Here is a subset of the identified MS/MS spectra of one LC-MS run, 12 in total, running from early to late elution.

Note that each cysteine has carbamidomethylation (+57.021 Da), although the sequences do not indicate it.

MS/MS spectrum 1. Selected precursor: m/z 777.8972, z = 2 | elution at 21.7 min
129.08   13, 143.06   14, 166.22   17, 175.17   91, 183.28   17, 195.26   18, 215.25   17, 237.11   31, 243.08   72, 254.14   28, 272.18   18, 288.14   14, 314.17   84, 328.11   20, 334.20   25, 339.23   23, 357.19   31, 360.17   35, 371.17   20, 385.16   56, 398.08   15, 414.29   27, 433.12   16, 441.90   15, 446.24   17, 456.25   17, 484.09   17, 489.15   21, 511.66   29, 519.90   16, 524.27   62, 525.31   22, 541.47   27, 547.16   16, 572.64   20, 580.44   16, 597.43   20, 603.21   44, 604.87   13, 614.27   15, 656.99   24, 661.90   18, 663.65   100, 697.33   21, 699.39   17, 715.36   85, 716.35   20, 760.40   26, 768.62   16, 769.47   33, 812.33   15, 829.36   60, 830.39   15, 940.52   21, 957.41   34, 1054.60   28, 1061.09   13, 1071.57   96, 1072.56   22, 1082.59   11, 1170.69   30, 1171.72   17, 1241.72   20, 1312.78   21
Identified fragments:
175.17  y1
360.17  y3
489.15  y4
715.36  y6
829.36  y7
957.41  y8
1071.57  y9
1170.69  y10
1241.72  y11
1312.78  y12
656.99  y12^2
243.08  b2
314.17  b3
385.16  b4
697.33  y6-H2O
812.33  y7-NH3
215.25  a2
357.19  a4
456.25  a5
716.35  y6 13C
830.39  y7 13C
1072.56  y9 13C
1171.72  y10 13C
Sequences that fit:
  IEAAVNQNPEEGKR - very high, 99%
Matched intensity: 49% | Bond coverage: 10 of 13 | Organism: Mycolicibacterium smegmatis

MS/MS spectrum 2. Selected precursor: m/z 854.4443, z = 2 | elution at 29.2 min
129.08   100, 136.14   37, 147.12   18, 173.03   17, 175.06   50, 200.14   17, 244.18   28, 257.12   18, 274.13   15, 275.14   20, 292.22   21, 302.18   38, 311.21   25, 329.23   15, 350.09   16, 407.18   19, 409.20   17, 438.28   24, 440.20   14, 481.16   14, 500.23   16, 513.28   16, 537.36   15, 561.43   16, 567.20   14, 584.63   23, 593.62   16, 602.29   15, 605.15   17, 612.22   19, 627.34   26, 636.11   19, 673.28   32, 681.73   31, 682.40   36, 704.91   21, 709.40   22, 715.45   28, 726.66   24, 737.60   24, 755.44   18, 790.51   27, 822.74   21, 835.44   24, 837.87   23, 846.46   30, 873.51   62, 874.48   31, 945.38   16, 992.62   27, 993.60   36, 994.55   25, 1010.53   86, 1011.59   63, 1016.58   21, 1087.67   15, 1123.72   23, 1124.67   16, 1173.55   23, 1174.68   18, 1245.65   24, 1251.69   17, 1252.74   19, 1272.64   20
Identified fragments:
175.06  y1
409.20  y3
673.28  y5
873.51  y7
1010.53  y8
1123.72  y9
1251.69  y10
200.14  b2
329.23  b3
835.44  b7
311.21  b3-H2O
440.20  b4-NH3
567.20  b5-H2O
136.14  Imm-Y
874.48  y7 13C
1011.59  y8 13C
1124.67  y9 13C
Sequences that fit:
  AKEQQLHSLTYAYR - high, 90%
  KAEQQLHSLTYAYR - very low, 5%
The peaks leave doubt about the order of one residue pair.
Matched intensity: 33% | Bond coverage: 9 of 13 | Organism: Mycolicibacterium smegmatis

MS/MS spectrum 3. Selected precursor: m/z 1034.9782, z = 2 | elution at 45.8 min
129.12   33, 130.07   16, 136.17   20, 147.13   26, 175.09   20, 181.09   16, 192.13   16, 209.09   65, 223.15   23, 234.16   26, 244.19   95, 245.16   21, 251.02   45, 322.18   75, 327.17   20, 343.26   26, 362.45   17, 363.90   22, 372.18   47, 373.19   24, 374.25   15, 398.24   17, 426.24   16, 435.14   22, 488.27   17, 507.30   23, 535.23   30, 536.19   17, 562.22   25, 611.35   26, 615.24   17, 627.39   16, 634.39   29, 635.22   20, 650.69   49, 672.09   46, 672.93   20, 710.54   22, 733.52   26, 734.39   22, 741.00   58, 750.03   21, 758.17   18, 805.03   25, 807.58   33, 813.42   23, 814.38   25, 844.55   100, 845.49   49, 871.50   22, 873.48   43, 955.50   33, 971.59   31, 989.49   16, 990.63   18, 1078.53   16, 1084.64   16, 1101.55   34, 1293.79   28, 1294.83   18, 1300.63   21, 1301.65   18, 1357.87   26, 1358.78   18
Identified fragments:
147.13  y1
234.16  y2
562.22  y5
844.55  y8
1101.55  y10
251.02  b2
322.18  b3
435.14  b4
129.12  y1-H2O
955.50  y9-NH3
488.27  b5-H2O
223.15  a2
136.17  Imm-Y
845.49  y8 13C
Sequences that fit:
  SYALATM(+15.99)DVEQPGQDNVSK - high, 90%
Matched intensity: 29% | Bond coverage: 8 of 18

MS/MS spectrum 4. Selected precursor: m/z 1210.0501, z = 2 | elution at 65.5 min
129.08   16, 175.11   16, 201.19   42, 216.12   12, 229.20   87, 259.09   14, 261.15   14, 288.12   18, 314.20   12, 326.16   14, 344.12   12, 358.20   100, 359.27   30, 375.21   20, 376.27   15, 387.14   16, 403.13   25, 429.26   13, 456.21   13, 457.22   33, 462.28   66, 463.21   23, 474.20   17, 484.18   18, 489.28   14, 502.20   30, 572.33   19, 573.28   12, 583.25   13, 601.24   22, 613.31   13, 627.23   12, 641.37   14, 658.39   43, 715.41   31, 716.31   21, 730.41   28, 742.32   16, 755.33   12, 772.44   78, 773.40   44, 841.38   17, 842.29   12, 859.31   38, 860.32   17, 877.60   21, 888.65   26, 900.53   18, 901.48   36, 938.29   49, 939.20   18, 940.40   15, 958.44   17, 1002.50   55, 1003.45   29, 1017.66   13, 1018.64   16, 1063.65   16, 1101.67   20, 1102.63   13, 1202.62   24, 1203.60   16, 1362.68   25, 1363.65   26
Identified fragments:
261.15  y2
375.21  y3
462.28  y4
658.39  y6
715.41  y7
772.44  y8
901.48  y9
1002.50  y10
1101.67  y11
1202.62  y12
1362.68  y13
229.20  b2
358.20  b3
457.22  b4
572.33  b5
859.31  b8
958.44  b9
129.08  y1-H2O
641.37  y6-NH3
841.38  b8-H2O
201.19  a2
429.26  a4
601.24  a6
359.27  b3 13C
463.21  y4 13C
773.40  y8 13C
860.32  b8 13C
1003.45  y10 13C
1102.63  y11 13C
1203.60  y12 13C
1363.65  y13 13C
Sequences that fit:
  VEEVDGDDVVCTVTEGGPVSNNK - very high, 99%
Matched intensity: 64% | Bond coverage: 17 of 22 | Organism: Mycolicibacterium smegmatis

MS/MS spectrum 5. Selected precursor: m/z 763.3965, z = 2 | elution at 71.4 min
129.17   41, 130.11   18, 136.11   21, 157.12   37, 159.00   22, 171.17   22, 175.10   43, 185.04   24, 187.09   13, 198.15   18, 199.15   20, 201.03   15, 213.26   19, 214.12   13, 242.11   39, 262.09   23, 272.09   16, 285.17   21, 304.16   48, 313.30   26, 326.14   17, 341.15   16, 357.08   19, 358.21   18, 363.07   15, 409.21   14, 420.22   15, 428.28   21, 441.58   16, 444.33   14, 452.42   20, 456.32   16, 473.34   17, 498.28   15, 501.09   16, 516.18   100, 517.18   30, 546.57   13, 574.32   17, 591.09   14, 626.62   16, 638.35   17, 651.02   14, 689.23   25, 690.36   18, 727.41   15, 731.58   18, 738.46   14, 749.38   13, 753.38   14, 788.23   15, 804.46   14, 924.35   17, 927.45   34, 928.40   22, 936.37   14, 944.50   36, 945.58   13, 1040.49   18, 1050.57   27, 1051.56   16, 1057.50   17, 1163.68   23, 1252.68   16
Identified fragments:
175.10  y1
304.16  y2
516.18  y4
944.50  y8
1057.50  y9
185.04  b2
242.11  b3
341.15  b4
1040.49  y9-NH3
157.12  a2
517.18  y4 13C
945.58  y8 13C
Sequences that fit:
  ALGVQIDVVDPDER - very high, 99%
Matched intensity: 31% | Bond coverage: 8 of 13 | Organism: Mycolicibacterium smegmatis

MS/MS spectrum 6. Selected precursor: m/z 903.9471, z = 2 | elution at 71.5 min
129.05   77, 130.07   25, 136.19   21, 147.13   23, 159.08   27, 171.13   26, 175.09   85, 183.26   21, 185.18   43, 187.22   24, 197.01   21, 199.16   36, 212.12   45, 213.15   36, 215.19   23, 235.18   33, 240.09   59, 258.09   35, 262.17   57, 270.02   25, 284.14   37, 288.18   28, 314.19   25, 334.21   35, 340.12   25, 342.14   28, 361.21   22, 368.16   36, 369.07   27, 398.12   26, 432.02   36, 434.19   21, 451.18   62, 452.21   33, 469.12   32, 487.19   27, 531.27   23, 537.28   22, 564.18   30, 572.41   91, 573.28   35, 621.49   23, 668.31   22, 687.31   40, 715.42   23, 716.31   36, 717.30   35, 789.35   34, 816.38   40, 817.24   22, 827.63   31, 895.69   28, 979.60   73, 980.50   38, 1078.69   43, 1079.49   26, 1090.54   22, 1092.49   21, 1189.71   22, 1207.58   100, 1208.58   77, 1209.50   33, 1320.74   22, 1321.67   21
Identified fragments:
175.09  y1
288.18  y2
572.41  y5
687.31  y6
816.38  y7
979.60  y8
1078.69  y9
1207.58  y10
1320.74  y11
258.09  b2
487.19  b4
240.09  b2-H2O
368.16  b3-H2O
469.12  b4-H2O
1092.49  a9
136.19  Imm-Y
573.28  y5 13C
817.24  y7 13C
980.50  y8 13C
1208.58  y10 13C
1321.67  y11 13C
Sequences that fit:
  EQQTLEVYEDGNILR - very high, 99%
Matched intensity: 42% | Bond coverage: 10 of 14

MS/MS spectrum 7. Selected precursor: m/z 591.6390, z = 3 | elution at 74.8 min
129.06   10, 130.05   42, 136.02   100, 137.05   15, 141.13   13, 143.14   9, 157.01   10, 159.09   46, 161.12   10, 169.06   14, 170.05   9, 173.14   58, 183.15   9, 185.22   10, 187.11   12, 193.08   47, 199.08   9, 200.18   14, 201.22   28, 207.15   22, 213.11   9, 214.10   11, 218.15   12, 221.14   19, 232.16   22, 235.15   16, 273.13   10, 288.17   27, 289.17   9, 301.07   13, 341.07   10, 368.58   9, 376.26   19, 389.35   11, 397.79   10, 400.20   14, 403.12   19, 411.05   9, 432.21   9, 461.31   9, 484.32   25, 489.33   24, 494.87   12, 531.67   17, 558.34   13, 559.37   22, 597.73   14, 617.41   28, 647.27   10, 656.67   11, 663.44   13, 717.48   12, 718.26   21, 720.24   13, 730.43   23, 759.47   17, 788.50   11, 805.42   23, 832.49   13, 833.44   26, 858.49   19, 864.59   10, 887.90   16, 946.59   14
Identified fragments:
403.12  y3
718.26  y6
805.42  y7
193.08  b4^2
484.32  b5
199.08  b2-H2O
288.17  y2 or b3
Sequences that fit:
  TDAPVIASGGVSSLDDLR - high, 90%
Matched intensity: 15% | Bond coverage: 5 of 17 | Organism: Mycolicibacterium smegmatis

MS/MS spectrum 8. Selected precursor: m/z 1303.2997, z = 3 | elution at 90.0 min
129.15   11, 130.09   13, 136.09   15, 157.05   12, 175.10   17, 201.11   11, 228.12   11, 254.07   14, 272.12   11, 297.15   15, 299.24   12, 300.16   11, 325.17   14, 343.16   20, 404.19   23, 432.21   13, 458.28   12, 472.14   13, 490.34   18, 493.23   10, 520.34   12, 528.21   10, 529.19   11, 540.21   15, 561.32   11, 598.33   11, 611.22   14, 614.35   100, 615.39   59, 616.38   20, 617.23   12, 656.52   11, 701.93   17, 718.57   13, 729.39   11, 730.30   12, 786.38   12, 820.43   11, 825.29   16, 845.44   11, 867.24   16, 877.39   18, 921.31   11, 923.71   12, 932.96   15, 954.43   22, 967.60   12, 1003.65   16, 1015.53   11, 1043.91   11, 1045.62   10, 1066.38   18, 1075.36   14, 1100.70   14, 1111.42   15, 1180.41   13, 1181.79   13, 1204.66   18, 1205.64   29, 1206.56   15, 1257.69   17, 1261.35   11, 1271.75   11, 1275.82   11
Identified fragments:
175.10  y1
404.19  y3
614.35  y5
729.39  y6
1204.66  y11
845.44  y17^2
272.12  b3
343.16  b4
490.34  b5
561.32  b6
877.39  b9
967.60  b20^2
254.07  b3-H2O
325.17  b4-H2O
157.05  a2
136.09  Imm-Y
Sequences that fit:
  PSSAFASDNAAPAHPNVLDAITAANTGAAPSYGADPITQR - high, 90%
Matched intensity: 32% | Bond coverage: 12 of 39

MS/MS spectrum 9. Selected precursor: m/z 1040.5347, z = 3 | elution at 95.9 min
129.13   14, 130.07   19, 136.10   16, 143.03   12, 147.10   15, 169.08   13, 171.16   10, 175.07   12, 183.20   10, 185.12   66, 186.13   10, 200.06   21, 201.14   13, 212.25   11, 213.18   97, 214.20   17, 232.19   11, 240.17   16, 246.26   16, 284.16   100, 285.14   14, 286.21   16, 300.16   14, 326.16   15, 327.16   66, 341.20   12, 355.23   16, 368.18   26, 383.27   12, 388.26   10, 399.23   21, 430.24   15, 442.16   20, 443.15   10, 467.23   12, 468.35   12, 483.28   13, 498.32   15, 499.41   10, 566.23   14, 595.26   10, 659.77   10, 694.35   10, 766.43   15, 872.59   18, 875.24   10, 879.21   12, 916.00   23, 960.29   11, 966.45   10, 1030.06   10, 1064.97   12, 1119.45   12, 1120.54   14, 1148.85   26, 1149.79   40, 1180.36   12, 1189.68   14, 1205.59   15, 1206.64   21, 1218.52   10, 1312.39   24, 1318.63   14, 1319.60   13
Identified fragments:
147.10  y1
246.26  y2
430.24  y4
1205.59  y11
1318.63  y12
1148.85  y22^2
213.18  b2
284.16  b3
383.27  b4
498.32  b5
1030.06  b21^2
129.13  y1-H2O
130.07  y1-NH3
185.12  a2
136.10  Imm-Y
1319.60  y12 13C
Sequences that fit:
  VLAVDPNDPAAQVSPDIVLGSHTDYDALVK - high, 90%
Matched intensity: 38% | Bond coverage: 11 of 29 | Organism: Mycolicibacterium smegmatis

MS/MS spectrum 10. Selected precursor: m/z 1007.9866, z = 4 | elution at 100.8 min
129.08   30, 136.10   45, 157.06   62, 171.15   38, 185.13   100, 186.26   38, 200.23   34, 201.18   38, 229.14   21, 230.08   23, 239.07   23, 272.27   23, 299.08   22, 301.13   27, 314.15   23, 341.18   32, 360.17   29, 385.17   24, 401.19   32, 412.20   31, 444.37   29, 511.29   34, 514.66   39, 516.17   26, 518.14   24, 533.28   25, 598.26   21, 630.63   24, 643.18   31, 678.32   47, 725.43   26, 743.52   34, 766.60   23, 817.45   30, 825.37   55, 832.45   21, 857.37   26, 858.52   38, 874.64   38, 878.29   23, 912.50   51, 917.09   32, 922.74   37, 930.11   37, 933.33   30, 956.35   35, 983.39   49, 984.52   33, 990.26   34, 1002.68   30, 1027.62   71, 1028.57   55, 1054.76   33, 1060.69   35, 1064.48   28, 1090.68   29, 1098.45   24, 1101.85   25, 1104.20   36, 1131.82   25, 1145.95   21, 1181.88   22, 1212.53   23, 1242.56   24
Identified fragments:
678.32  y6
825.37  y7
912.50  y8
983.39  y9
1098.45  y10
1212.53  y11
185.13  b2
643.18  b6
1064.48  b20^2
129.08  y1-H2O
200.23  y2-H2O
157.06  a2
136.10  Imm-Y
984.52  y9 13C
Sequences that fit:
  IAVEDDPDSPHLLADKIQAVVYVAGAENDASFTEDDAK - high, 90%
Matched intensity: 29% | Bond coverage: 9 of 37 | Organism: Mycolicibacterium smegmatis

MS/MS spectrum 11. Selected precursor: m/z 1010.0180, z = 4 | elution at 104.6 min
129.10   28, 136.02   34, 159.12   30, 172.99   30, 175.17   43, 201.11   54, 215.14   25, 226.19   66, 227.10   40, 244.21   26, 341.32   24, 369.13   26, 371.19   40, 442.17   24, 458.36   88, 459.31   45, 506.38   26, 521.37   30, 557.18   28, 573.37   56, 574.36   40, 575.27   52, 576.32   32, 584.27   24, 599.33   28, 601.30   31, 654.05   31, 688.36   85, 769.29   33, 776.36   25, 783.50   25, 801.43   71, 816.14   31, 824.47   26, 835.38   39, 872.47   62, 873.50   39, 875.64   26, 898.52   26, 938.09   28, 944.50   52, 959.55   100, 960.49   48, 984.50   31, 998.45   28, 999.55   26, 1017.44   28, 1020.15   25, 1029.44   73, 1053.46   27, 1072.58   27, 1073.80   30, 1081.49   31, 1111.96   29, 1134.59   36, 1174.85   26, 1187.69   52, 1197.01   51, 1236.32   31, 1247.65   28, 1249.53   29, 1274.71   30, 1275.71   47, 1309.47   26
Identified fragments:
175.17  y1
458.36  y4
573.37  y5
688.36  y6
801.43  y7
872.47  y8
959.55  y9
1072.58  y10
1187.69  y11
1274.71  y12
201.11  b2
599.33  b6
898.52  b9
1134.59  b11
1247.65  b12
944.50  b19^2
371.19  b4 or y3
783.50  a8 or y7-H2O
136.02  Imm-Y
873.50  y8 13C
960.49  y9 13C
Sequences that fit:
  EALGVEVLSHVISIGASKPYDGPAPQFSDLSAIDDSPVR - high, 90%
Matched intensity: 42% | Bond coverage: 16 of 38 | Organism: Mycolicibacterium smegmatis

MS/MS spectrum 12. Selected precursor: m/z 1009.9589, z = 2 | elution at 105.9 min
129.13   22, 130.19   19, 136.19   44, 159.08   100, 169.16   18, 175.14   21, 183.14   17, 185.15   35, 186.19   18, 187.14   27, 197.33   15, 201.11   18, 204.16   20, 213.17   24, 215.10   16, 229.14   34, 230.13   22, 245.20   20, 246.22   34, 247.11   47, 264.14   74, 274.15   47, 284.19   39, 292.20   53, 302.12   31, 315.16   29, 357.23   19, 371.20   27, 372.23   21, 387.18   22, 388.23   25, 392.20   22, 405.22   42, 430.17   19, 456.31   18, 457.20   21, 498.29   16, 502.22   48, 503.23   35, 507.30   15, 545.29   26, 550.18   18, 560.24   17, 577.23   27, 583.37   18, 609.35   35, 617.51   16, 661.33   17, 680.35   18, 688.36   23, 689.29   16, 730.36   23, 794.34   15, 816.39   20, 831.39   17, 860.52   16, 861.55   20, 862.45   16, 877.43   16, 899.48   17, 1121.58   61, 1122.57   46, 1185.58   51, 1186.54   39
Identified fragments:
609.35  y4
680.35  y5
794.34  y6
1185.58  y9
292.20  b2
405.22  b3
129.13  y1-H2O
274.15  b2-H2O
387.18  b3-H2O
388.23  b3-NH3
502.22  b4-H2O
688.36  b5-H2O
816.39  b6-H2O
264.14  a2
136.19  Imm-Y
159.08  Imm-W
1186.54  y9 13C
Sequences that fit:
  QYIDWQPFFNAWEM(+15.99)K - high, 90%
Matched intensity: 38% | Bond coverage: 6 of 14 | Organism: Mycolicibacterium smegmatis

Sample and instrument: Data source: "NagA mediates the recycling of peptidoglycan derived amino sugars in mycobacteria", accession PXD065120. The sample derives from Mycolicibacterium smegmatis. Protein cleavage by trypsin. Run on Orbitrap Fusion. Low-resolution MS/MS; allow 0.5 m/z on fragment masses.